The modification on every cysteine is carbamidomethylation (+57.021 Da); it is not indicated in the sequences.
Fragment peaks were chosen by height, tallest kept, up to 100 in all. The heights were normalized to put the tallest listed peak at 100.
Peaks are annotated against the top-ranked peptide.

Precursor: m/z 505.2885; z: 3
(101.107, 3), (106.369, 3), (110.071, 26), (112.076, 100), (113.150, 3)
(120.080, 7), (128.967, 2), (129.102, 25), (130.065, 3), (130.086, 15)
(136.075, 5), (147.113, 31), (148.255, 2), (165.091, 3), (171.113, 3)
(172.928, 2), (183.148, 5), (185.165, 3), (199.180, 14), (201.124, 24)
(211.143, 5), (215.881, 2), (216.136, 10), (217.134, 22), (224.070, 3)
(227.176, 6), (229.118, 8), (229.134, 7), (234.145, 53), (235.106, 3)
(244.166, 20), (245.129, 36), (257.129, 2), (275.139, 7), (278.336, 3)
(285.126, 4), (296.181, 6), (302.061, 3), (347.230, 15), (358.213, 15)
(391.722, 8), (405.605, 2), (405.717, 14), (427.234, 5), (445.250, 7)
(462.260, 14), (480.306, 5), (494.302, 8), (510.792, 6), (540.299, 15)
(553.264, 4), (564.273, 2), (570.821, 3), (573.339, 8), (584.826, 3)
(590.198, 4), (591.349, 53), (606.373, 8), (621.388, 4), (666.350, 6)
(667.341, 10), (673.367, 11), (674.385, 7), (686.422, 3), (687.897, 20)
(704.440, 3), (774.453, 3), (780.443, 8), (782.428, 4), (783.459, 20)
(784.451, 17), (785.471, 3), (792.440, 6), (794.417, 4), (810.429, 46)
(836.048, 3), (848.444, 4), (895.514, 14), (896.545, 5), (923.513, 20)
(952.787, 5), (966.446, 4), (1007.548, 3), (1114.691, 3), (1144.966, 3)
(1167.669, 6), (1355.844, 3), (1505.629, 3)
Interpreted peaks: 147.113: y1; 234.145: y2; 347.230: y3; 494.302: y4; 591.349: y5; 296.181: y5++; 704.440: y6; 606.373: y10++; 687.897: y11++; 673.367: b5; 810.429: b6; 405.717: b6++; 923.513: b7; 462.260: b7++; 510.792: b8++; 129.102: y1-H2O; 130.086: y1-NH3; 216.136: y2-H2O; 573.339: y5-H2O; 686.422: y6-H2O; 285.126: b2-H2O; 112.076: a1; 275.139: a2; 895.514: a7; 183.148: IP-CO internal; 201.124: IS internal; 211.143: IP internal; 217.134: PF-CO internal; 245.129: PF internal; 358.213: IPF internal; 101.107: Imm-K; 110.071: Imm-H; 120.080: Imm-F; 136.075: Imm-Y
Peptide call: [+42.0106]-PYTRIHIPFISK - near certain
Modifications: acetylation on the N-terminus | Calculated monoisotopic mass: 1512.8453 Da | Explained intensity: 69% | Bonds covered: 9 of 11 | Measured neutral mass: 1512.844 Da | Stretches of unproven order: T3-I5

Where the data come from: The sample was taken from Homo sapiens. The peptides result from digestion with trypsin. Fragmentation | HCD.